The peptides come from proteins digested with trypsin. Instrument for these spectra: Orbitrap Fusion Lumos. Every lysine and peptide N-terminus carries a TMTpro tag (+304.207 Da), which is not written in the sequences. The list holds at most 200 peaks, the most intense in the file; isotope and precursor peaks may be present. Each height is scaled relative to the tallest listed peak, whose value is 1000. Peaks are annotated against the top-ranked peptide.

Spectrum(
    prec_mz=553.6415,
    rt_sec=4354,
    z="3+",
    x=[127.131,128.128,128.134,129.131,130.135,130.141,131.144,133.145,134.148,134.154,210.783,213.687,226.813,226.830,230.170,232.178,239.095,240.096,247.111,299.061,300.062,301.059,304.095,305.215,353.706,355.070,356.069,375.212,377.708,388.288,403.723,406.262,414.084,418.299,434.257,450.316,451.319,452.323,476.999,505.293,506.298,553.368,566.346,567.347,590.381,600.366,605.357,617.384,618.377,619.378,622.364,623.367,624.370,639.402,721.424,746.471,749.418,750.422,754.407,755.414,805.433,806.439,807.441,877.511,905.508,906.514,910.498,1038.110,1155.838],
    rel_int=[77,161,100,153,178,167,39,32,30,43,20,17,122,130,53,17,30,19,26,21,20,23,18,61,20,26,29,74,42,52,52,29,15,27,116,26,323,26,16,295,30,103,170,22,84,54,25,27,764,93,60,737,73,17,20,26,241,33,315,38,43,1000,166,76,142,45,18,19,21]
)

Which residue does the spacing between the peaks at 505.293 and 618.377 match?
The distance between the peaks is 113.084, which fits the residue mass of leucine or isoleucine (L/I), 113.084.

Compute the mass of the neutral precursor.
1657.903 Da, i.e. (m/z − 1.00728) × 3.

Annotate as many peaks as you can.
* 451.319 = y1
* 566.346 = y2
* 623.367 = y3
* 754.407 = y4
* 377.708 = y4++
* 910.498 = y6
* 434.257 = b1
* 505.293 = b2
* 618.377 = b3
* 749.418 = b4
* 806.439 = b5
* 905.508 = b6
* 605.357 = y3-H2O
* 600.366 = b3-H2O
* 406.262 = a1
* 590.381 = a3
* 721.424 = a4
* 877.511 = a6
* 304.095 = MGD internal
* 305.215 = cleaved tag
* 127.131 = tag reporter
* 128.128 = tag reporter
* 128.134 = tag reporter
* 129.131 = tag reporter
* 130.135 = tag reporter
* 130.141 = tag reporter
* 131.144 = tag reporter
* 133.145 = tag reporter
* 134.148 = tag reporter
* 134.154 = tag reporter
* 452.323 = y1 13C
* 506.298 = b2 13C
* 567.347 = y2 13C
* 619.378 = b3 13C
* 624.370 = y3 13C
* 750.422 = b4 13C
* 755.414 = y4 13C
* 807.441 = b5 13C
* 906.514 = b6 13C

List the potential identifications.
- EALMGVMGDK	0.99

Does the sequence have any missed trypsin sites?
It has none.

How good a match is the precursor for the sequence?
The error is -0.1 ppm relative to the theoretical m/z of 553.6416.